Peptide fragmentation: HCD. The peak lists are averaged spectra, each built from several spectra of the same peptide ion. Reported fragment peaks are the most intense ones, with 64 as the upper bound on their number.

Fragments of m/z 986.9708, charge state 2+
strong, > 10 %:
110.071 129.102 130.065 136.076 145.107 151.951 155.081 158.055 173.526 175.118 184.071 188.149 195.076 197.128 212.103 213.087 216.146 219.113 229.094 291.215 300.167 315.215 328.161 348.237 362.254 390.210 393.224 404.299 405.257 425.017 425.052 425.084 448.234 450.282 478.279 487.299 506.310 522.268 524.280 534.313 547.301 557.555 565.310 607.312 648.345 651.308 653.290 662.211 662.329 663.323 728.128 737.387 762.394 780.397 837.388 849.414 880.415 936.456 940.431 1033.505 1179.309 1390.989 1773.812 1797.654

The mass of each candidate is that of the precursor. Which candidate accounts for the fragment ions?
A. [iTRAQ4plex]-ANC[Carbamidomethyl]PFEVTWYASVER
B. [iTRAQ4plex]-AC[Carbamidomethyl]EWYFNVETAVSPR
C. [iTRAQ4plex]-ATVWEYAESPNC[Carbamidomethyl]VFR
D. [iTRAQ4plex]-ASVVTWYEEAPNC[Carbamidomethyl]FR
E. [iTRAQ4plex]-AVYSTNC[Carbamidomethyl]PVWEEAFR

E ([iTRAQ4plex]-AVYSTNC[Carbamidomethyl]PVWEEAFR).

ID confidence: 99%
Fragment annotation: {"imm(Y)": 136.08, "cleaved tag": 145.11, "y1": 175.12, "a1": 188.15, "int PV": 197.13, "b1": 216.15, "int AF": 219.11, "b2": 315.22, "y3": 393.22, "a3": 450.28, "b3": 478.28, "y4": 522.27, "b4-H2O": 547.30, "b4": 565.31, "b5-H2O": 648.35, "y5": 651.31, "b6-H2O": 762.39, "b6": 780.40, "y6": 837.39, "y7": 936.46, "b7": 940.43, "y8": 1033.51}